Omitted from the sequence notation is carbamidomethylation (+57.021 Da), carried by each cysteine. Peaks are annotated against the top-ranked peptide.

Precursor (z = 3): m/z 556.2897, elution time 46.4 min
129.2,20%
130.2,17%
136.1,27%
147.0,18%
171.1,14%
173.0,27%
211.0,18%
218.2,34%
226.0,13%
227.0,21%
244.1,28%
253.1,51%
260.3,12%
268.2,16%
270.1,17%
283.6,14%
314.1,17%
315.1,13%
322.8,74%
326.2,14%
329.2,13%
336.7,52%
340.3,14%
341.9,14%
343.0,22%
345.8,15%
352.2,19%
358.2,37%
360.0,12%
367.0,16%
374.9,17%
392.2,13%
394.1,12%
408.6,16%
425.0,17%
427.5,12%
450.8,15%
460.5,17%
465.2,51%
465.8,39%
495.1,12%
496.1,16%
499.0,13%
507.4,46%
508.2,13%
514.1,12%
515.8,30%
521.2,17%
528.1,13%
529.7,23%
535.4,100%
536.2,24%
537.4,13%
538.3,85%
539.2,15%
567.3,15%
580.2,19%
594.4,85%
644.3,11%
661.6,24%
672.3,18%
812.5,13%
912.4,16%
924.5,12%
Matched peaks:
b5	535.4
b11(2+)	594.4
b6(2+)	336.7
b2-17	253.1
b9(2+)	465.2
y2	218.2
imm(Y)	136.1
b5 iso1	536.2
b10(2+)	529.7
b6	672.3
y1	147.0
b2	270.1
b5(2+)	268.2
y8	924.5
y7(2+)	427.5
Suggested sequence: IRPPAHAADEEYVAK, probability 99%
Modifications: none
Calculated mass: 1665.8475 Da
Error: -0.1 ppm
Intensity explained: 35%
Backbone bonds with an ion: 10 of 14
Measured neutral mass: 1665.847 Da
Stretches of unproven order: I1-R2, P3-A5, Y12-V13

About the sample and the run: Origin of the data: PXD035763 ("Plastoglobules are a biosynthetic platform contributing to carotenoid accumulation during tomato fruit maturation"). The sample under study is from Solanum lycopersicum. Plastoglobules were isolated from chloroplasts of mature green tomato fruit and chromoplasts of ripe red fruit. Their proteomes were compared to test whether chromoplast plastoglobules act as a carotenoid biosynthesis platform. Two independent biological replicates were analysed per plastid type. Experimental condition: strain: Micro-Tom; material: fruit plastoglobules. Proteins were cut into peptides with trypsin. Acquisition was done on Orbitrap Exploris 480. The fragment scans are low resolution (about ±0.5 m/z).